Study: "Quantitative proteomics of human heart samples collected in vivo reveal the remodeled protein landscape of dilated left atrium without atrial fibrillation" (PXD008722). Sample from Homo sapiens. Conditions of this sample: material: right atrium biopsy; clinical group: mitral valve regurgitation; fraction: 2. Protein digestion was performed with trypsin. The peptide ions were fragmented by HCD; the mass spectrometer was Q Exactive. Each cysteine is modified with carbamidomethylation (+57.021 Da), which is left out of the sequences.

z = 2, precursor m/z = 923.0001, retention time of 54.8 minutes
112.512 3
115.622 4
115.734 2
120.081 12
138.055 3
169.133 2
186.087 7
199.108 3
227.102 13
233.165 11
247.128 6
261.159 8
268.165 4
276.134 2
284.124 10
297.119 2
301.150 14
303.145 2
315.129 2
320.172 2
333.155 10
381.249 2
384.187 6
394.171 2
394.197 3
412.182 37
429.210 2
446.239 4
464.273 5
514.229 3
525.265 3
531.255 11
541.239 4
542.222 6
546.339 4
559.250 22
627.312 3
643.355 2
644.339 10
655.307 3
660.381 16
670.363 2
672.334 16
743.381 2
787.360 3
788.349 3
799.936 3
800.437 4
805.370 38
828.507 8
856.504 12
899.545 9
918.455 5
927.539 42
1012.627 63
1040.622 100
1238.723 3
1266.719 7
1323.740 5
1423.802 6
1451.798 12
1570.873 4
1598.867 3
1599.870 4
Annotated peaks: {"1040.622": "b9", "1012.627": "a9", "927.539": "b8", "805.370": "y7", "412.182": "internal-PEGQ", "559.250": "internal-PEGQF", "660.381": "b5", "672.334": "internal-PEGQFI", "227.102": "internal-PE", "120.081": "immonium F", "856.504": "b7", "1451.798": "b13", "233.165": "internal-FI-CO", "284.124": "internal-PEG", "333.155": "internal-GQF", "899.545": "a8", "828.507": "a7", "261.159": "internal-FI", "1266.719": "b11", "186.087": "internal-GQ", "1423.802": "a13", "247.128": "y2", "918.455": "y8", "464.273": "b8++", "1323.740": "b12", "1570.873": "a14", "1599.870": "b14 isotope", "546.339": "b4", "268.165": "internal-PVA", "800.437": "b14++ isotope", "446.239": "internal-GQFI", "1598.867": "b14", "199.108": "internal-PE-CO", "788.349": "y7-NH3", "787.360": "y7-H2O", "799.936": "b14++", "1238.723": "a11", "394.197": "y3", "303.145": "b2-NH3", "297.119": "internal-EGQ-H2O", "320.172": "b2", "315.129": "internal-EGQ", "381.249": "internal-PVAI", "276.134": "internal-QF", "643.355": "b5-NH3"}
Call: YRILNPVAIPEGQFID (prob. 0.99)
Modifications: none
Chemical formula: C86H133N21O24
Calculated mass: 1843.9832 Da
Precursor mass error: +1.3 ppm
Explained intensity: 87%
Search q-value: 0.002
Taxon: Homo sapiens
Peptide ends: one end was not made by the enzyme
Order not fixed by the main ion series: Y1-R2, P6-V7, P10-E11, I15-D16